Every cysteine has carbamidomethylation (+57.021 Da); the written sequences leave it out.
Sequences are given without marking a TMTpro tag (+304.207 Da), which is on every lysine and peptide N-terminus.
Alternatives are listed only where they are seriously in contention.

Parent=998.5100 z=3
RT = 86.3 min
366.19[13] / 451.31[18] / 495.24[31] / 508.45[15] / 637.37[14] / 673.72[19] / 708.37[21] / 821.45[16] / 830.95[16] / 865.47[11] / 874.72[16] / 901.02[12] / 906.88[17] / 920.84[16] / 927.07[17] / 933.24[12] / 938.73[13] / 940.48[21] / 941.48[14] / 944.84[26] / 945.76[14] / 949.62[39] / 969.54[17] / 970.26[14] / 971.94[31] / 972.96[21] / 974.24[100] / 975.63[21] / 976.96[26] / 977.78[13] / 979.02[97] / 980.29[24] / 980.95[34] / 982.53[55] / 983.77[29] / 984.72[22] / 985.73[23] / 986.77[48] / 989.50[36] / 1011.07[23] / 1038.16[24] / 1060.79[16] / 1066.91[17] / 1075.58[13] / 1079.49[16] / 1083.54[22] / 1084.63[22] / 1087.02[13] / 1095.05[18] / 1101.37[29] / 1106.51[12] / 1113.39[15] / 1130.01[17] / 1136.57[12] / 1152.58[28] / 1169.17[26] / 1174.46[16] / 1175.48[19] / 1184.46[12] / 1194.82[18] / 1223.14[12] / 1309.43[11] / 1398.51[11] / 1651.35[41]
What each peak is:
y1: 451.31
y2: 508.45
y3: 637.37
y4: 708.37
y5: 821.45
y16^2+: 1060.79
b7: 989.50
b7^2+: 495.24
b13^2+: 830.95
b17^2+: 1087.02
b14-H3PO4^2+: 865.47
b16-H3PO4^2+: 980.95
b17-H3PO4^2+: 1038.16
b19-H3PO4^2+: 1130.01
b20-H3PO4^2+: 1194.82
b21-H3PO4^2+: 1223.14
y17-H2O^2+ or b18-H3PO4^2+: 1095.05
Peptide call: RPAASSDPFLSLNS(ph)TEDLAEGK (good, 85%) / RPAASSDPFLSLNST(ph)EDLAEGK (speculative, 10%)
Localization is not certain.
PTMs: phosphorylation on S14
Chemical formula: C114[13C]14H208N29[15N]4O46P
Theoretical neutral mass: 2992.5040 Da
Precursor error: +1.4 ppm
Intensity explained: 23%
From protein: Rho GTPase-activating protein 6 (Arhgap6, O54834)
Species: Mus musculus
Residues the ladder does not order: R1-S6, P8-N13, S14-D17

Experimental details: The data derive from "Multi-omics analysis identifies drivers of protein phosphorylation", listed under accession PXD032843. The sample was taken from Mus musculus. The sample: strain: Collaborative Cross strains (mixed in multiplex); material: kidney; treatment: fasted 6 hours; extract: Fe-NTA phosphopeptide enrichment; multiplexed samples: male and female mice of 58 Collaborative Cross strains plus pooled reference. Peptides were produced with trypsin as the protease. Peptide fragmentation: CID. Low-resolution MS/MS; allow 0.5 m/z on fragment masses.